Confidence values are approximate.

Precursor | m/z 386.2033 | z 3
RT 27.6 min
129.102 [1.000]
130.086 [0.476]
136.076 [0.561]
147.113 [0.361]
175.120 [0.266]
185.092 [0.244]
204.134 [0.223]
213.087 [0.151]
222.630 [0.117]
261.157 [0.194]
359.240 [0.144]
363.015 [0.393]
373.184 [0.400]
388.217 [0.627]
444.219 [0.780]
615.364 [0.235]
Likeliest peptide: RSEAIPDPSGK
Confidence: 0.99
Modifications: none
Chemical formula: C48H81N15O18
Monoisotopic mass: 1155.5884 Da
Matched intensity: 69%
Backbone bonds with an ion: 5 of 10
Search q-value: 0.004
From protein: Dipeptidyl-peptidase 5 (AFUA_2G09030, P0C959)
Position in protein: 30-40
Precursor neutral mass: 1155.588 Da
Residues whose order the peaks leave open: R1-E3, I5-D7, P8-S9
Matched peaks: [(129.102, "y1-H2O"), (130.086, "y1-NH3"), (147.113, "y1"), (185.092, "int(PS)"), (204.134, "y2"), (213.087, "int(PD)"), (373.184, "b3"), (388.217, "y4"), (444.219, "b4")]

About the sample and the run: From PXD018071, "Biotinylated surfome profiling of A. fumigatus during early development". Sample origin: Aspergillus fumigatus CEA10. Enzymatic digestion was performed using trypsin. Run on Q Exactive HF.